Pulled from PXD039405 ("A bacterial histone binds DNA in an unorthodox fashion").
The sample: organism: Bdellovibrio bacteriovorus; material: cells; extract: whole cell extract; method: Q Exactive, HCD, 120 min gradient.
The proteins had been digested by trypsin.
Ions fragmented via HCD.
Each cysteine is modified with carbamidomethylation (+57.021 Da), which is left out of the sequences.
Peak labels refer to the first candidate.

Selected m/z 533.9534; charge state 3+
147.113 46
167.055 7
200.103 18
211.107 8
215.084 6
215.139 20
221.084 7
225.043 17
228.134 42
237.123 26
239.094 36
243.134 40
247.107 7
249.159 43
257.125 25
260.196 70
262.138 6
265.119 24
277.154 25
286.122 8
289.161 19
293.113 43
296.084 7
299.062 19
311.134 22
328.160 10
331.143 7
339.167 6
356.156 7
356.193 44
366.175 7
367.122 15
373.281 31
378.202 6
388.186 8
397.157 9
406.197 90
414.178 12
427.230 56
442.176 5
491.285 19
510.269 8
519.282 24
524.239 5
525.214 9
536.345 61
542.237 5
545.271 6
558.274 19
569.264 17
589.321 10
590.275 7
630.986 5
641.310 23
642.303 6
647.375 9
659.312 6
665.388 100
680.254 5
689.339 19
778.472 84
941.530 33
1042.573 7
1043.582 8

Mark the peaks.
m/z 147.113: y1
m/z 260.196: y2
m/z 373.281: y3
m/z 536.345: y4
m/z 665.388: y5
m/z 778.472: y6
m/z 941.530: y7
m/z 1042.573: y8
m/z 228.134: b2
m/z 356.193: b3
m/z 427.230: b4
m/z 558.274: b5
m/z 659.312: b6
m/z 647.375: y5-18
m/z 211.107: b2-17
m/z 339.167: b3-17
m/z 641.310: b6-18
m/z 200.103: int QA
m/z 215.139: int LE-28
m/z 237.123: int TY-28
m/z 243.134: int LE
m/z 247.107: int TY-18
m/z 249.159: int YL-28
m/z 257.125: int QQ
m/z 265.119: int TY
m/z 277.154: int YL
m/z 293.113: int EY
m/z 328.160: int QQA
m/z 331.143: int QAM
m/z 378.202: int TYL
m/z 388.186: int YLE-18
m/z 406.197: int YLE
m/z 519.282: int LEYI
m/z 569.264: int YLEY
m/z 1043.582: y8 M+1

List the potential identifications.
VQQAMTYLEYIIK
Match probability: 0.99